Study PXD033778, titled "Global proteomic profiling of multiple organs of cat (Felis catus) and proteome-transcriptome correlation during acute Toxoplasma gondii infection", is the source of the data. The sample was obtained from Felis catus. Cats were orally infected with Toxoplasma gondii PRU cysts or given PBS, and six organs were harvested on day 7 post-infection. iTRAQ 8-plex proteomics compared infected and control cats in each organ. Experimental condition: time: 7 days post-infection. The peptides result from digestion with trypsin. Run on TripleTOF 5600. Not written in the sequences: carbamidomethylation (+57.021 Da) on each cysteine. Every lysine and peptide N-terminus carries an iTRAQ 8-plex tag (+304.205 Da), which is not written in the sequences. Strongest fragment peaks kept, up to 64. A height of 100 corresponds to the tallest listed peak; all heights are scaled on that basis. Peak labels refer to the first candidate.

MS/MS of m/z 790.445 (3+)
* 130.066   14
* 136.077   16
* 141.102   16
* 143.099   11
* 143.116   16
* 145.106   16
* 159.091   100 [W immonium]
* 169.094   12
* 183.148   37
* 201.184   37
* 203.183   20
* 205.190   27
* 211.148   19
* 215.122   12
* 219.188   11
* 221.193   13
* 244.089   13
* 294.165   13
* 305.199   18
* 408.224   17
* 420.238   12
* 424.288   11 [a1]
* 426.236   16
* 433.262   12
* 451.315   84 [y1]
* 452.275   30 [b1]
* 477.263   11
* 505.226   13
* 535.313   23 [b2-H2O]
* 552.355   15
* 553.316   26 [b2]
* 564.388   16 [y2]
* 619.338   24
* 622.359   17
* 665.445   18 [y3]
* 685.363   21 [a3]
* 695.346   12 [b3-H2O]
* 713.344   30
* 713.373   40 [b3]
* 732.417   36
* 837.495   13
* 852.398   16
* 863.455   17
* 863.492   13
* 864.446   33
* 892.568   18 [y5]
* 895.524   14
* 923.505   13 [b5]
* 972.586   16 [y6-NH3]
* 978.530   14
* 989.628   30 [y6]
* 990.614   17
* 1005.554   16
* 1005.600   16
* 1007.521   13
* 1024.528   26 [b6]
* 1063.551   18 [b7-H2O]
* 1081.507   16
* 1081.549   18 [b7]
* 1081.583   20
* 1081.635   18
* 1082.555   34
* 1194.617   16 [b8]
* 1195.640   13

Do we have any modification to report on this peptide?
Nope.

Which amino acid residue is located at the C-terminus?
K = lysine.

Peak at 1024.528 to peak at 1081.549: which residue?
Observed 57.021, residue mass 57.021, matched to glycine (G).

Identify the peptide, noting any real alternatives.
1. FTCPLTGIWPINTLK: almost certain, 99%

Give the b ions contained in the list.
b1, b2, b3, b5, b6, b7 and b8.

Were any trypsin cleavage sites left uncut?
None.

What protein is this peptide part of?
Beta-2-glycoprotein 1 (APOH, A0ABI7X0V5), residues 64 to 78.